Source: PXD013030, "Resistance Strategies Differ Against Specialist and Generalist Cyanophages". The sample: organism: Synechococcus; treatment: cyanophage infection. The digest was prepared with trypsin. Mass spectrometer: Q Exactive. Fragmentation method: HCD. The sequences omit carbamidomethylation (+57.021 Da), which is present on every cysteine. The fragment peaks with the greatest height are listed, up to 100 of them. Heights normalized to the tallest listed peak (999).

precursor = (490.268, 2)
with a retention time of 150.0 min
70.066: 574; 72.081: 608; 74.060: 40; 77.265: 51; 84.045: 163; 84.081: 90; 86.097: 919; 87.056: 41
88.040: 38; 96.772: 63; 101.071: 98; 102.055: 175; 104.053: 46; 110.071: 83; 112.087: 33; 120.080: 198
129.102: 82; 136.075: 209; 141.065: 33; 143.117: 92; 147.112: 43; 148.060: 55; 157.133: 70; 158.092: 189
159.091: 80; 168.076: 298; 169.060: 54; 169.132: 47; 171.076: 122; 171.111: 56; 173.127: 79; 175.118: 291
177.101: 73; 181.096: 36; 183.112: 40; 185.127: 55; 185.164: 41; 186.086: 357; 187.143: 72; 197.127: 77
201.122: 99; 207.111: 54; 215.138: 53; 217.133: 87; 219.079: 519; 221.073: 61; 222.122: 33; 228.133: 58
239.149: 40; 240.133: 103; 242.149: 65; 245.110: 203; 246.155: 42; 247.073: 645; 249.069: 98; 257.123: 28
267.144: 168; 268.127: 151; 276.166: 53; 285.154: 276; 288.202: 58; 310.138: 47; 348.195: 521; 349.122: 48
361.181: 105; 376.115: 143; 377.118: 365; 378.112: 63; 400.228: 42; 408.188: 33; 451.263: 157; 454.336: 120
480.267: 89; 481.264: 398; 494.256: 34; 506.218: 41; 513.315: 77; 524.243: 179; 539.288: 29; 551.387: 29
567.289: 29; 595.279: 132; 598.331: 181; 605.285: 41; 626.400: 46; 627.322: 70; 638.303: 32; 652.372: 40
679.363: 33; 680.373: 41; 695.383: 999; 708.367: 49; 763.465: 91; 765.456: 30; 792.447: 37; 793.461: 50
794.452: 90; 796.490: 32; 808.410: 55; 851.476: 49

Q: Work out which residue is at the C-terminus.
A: Arginine, R.

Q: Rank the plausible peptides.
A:
#1 QGVPFYLR - 99%

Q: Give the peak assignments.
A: 175.118 is y1 +R; 288.202 is y2 +L; 451.263 is y3 +Y; 598.331 is y4 +F; 695.383 is y5 +P; 348.195 is y5 2+; 794.452 is y6 +V; 851.476 is y7 +G; 186.086 is b2 +QG; 285.154 is b3 +V; 168.076 is b2-H2O; 169.060 is b2-NH3; 267.144 is b3-H2O; 268.127 is b3-NH3; 101.071 is a1; 158.092 is a2; 481.264 is parent-H2O 2+; 169.132 is int(VP-CO); 197.127 is int(VP); 408.188 is int(PFY); 70.066 is imm(P); 72.081 is imm(V); 84.045 is imm(Q-NH3); 86.097 is imm(L/I); 112.087 is imm(R-NH3); 120.080 is imm(F); 136.075 is imm(Y)

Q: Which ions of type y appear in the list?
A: y1, y2, y3, y4, y5, y6 and y7.

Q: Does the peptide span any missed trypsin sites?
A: None present.

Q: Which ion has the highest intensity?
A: The signal at m/z 695.383 is annotated y5: the last 5 residues (PFYLR), charge 1+.